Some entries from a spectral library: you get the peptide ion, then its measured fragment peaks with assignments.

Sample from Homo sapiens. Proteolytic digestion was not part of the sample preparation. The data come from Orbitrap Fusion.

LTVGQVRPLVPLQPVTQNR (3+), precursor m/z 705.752
183.149 0.018 internal PL-CO
187.144 0.012 a2
197.128 0.012 b2-H2O
211.144 0.017 internal PL
215.139 0.011 b2
339.203 0.026 internal PLQ
518.269 0.024 y4
617.337 0.013 y5
701.934 0.013
714.389 0.290 y6
750.461 0.012
754.456 0.011 b7
824.439 0.011 y7-H2O
825.422 0.016 y7-NH3
842.447 0.035 y7
849.529 0.015
936.597 0.012 a9
955.533 0.013 y8
964.596 0.019 b9
1035.669 0.066 a10
1052.584 0.141 y9
1063.661 0.187 b10
1160.713 0.012 b11
1245.801 0.020 a12
1273.799 0.056 b12
1373.862 0.012 a13
1401.856 0.149 b13
1517.887 0.010 y13
1616.959 0.018 y14
1745.016 0.019 y15
1802.040 0.082 y16
1901.110 0.125 y17
2002.160 0.017 y18
2098.222 0.034
2115.235 1.000 p
Confidence: very strong

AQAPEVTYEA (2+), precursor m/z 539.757
84.043 0.212 imm E-H2O
86.096 0.178
89.071 0.117
90.055 0.191 y1
102.055 0.314 imm E
136.076 1.000 imm Y
146.595 0.132
146.603 0.191
146.621 0.236
146.630 0.171
173.128 0.218
183.076 0.165 b2-NH3
200.103 0.404 b2
201.087 0.645 y2-H2O
219.097 0.231 y2
227.103 0.415 internal PE
237.124 0.194 internal TY-CO
265.118 0.203 internal TY
271.140 0.228 b3
293.113 0.198 internal YE
298.140 0.114 internal APE
326.171 0.284 internal PEV
382.161 0.136 y3
394.161 0.264 internal TYE
397.208 0.104 internal APEV
409.208 0.277
483.208 0.532 y4
497.235 0.123 b5
596.304 0.956 b6
651.957 0.416
652.291 0.206
652.625 0.101
679.340 0.318 b7-H2O
697.350 0.487 b7
808.371 0.217 y7
842.402 0.567 b8-H2O
860.413 0.581 b8
989.455 0.864 b9
1077.401 0.139
1077.561 0.499
Confidence: very strong

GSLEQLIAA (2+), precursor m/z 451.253
84.044 0.057 imm E-H2O
86.096 1.000 imm L/I
90.055 0.250 y1
101.071 0.056 imm Q
161.092 0.772 y2
185.129 0.064 internal IA
199.181 0.055 internal LI-CO
214.155 0.049 internal QL-CO
227.176 0.054 internal LI
240.098 0.104 internal EQ-H2O
240.134 0.171 b3-H2O
242.150 0.051 internal QL
243.134 0.101 internal LE
258.109 0.094 internal EQ
258.145 0.069 b3
274.176 0.054 y3
353.182 0.058 internal LEQ-H2O
369.177 0.077 b4-H2O
371.192 0.094 internal LEQ
387.188 0.118 b4
387.260 0.064 y4
464.250 0.061
482.261 0.048
484.276 0.046 internal LEQL
497.236 0.061 b5-H2O
515.246 0.122 b5
515.319 0.055 y5
583.309 0.056
610.320 0.118 b6-H2O
611.308 0.069 b6-NH3
628.330 0.467 b6
696.392 0.047
699.367 0.055
713.419 0.105 a7
723.403 0.117 b7-H2O
724.394 0.121 b7-NH3
741.414 0.767 b7
794.438 0.060 b8-H2O
812.451 0.389 b8
901.422 0.295
Confidence: very strong

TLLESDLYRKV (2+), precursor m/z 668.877
129.102 0.015
173.128 0.030
173.487 0.010
187.144 0.061 a2
215.139 0.040 b2
359.029 0.026
361.028 0.019
429.086 0.020
650.035 0.011
678.432 0.028 y5
789.474 0.014
793.459 0.013 y6
861.169 0.039
880.489 0.069 y7
969.520 0.023
989.589 0.143
1009.532 0.075 y8
1013.548 0.048
1122.617 0.102 y9
1318.615 0.018
1336.749 1.000 p
Confidence: very strong